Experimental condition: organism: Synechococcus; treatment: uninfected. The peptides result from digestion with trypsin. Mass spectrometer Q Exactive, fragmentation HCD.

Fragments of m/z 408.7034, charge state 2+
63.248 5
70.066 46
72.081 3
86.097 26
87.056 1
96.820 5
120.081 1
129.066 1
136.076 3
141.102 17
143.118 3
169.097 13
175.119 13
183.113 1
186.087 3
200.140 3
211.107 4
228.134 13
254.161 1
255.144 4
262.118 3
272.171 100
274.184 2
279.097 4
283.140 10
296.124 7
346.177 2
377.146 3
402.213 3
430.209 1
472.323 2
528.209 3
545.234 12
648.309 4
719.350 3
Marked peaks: imm P 70.066 | imm N 87.056 | imm F 120.081 | a2 141.102 | b2 169.097 | y1 175.119 | internal-AN 186.087 | y2-H2O 254.161 | a3 255.144 | internal-NF 262.118 | y2 272.171 | b3 283.140 | internal-NFD 377.146 | a4 402.213 | b4 430.209 | b5-NH3 528.209 | b5 545.234 | y5 648.309 | y6 719.350
Interpretation: PANFDPR, almost certain, 99%
Molecular formula: C36H53N11O11
Mass error: -0.4 ppm
Explained intensity: 74%
Cleavages seen: 6 of 6
Neutral mass: 815.392 Da
Residues whose order the peaks leave open: none